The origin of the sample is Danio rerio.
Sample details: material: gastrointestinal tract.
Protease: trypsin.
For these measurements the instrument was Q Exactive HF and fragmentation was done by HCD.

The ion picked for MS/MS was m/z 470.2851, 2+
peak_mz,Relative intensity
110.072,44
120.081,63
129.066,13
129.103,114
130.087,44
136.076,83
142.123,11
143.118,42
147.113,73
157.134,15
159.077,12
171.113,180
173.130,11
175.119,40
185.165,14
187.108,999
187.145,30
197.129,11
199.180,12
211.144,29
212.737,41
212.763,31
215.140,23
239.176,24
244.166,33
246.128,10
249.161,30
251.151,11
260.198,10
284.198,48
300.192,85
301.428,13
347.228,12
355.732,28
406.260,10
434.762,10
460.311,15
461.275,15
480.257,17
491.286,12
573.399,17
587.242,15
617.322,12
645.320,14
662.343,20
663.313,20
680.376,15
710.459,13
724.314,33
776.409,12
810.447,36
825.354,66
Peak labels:
y1: 147.113
y2: 260.198
y3: 347.228
y4: 460.311
y5: 573.399
y6: 710.459
y6++: 355.732
y7++: 406.260
y8++: 434.762
b2: 129.066
b5: 480.257
b7: 680.376
y1-H2O: 129.103
y1-NH3: 130.087
precursor-H2O++: 461.275
H immonium: 110.072
Call: AGTHILSIK - 90%
Modified residues: none | Calculated monoisotopic mass: 938.5549 Da | Intensity explained: 17% | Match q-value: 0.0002 | Protein match: Pyruvate carboxylase (pcxb, F1QYZ6) | Position in protein: 735-743 | Measured neutral mass: 938.556 Da | Residues whose order the peaks leave open: none